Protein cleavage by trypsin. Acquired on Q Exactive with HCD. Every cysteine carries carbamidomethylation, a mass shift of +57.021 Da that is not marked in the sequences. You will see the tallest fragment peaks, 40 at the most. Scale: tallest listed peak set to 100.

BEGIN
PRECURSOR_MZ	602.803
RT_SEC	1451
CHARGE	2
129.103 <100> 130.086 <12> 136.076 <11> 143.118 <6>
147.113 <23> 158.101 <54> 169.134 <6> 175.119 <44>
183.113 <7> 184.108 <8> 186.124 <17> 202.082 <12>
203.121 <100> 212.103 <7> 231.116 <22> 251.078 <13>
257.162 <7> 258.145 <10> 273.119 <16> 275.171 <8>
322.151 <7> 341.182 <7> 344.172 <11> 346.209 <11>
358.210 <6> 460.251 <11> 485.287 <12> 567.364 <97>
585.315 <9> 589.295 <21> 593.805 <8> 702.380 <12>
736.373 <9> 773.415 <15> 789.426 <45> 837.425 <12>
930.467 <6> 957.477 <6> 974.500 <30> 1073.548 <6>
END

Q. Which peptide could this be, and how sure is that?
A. MVSNAIENAQK
Confidence: 0.99

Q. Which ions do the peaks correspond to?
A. 129.103 (y1-H2O), 130.086 (y1-NH3), 147.113 (y1), 203.121 (a2), 231.116 (b2), 257.162 (y2-H2O), 258.145 (y2-NH3), 273.119 (int(SNA)), 275.171 (y2), 346.209 (y3), 460.251 (y4), 589.295 (y5), 702.380 (y6), 773.415 (y7), 974.500 (y9)

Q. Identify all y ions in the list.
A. y1, y2, y3, y4, y5, y6, y7 and y9.

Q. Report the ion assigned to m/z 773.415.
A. mz=773.415; ion=y7; description=the last 7 residues (AIENAQK), charge 1+

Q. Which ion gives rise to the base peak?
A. It is a2 at m/z 203.121: the first 2 residues (MV), charge 1+, minus CO.